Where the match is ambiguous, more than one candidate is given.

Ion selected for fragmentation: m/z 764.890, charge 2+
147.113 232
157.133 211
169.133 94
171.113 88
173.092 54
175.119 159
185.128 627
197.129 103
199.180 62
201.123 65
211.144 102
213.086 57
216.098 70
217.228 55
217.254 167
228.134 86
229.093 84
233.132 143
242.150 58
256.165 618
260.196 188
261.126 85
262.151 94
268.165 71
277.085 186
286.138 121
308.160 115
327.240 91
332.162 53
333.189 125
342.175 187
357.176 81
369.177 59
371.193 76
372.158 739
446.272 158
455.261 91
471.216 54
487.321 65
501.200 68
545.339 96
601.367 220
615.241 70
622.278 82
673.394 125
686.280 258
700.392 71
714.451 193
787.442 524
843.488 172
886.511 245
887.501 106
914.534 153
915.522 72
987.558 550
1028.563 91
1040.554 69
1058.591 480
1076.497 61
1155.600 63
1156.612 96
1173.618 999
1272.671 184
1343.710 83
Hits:
#1 (-17.03)-QIM(+15.99)ENAEINNIIK (high, 99%)
Chemical formula: C65H109N17O23S | Explained intensity: 29% | Cleavages seen: 9 of 12 | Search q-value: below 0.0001 | Neutral mass: 1527.765 Da | Order taken from the database: Q1-M3, N10-I11
Annotation: b3 at 372.158, b6 at 686.280, y1 at 147.113, y5 at 601.367, y6 at 714.451, y2 at 260.196, int(INN) at 342.175, y7 at 843.488, y8 at 914.534, b3-64 at 308.160, a2 at 197.129, y9 at 1028.563, int(INNI) at 455.261, b6-64 at 622.278, int(EIN) at 357.176, b5 at 615.241, b4 at 501.200, y4 at 487.321, int(EINN) at 471.216

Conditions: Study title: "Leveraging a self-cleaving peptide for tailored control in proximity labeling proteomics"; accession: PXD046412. Derived from Homo sapiens. Conditions of this sample: material: cells; extract: streptavidin pull-down of biotinylated proteins. The digest was prepared with trypsin. The measurements were made on Q Exactive HF. The peak lists were processed by MaxQuant, which moves fragments of known charge to their 1+ m/z.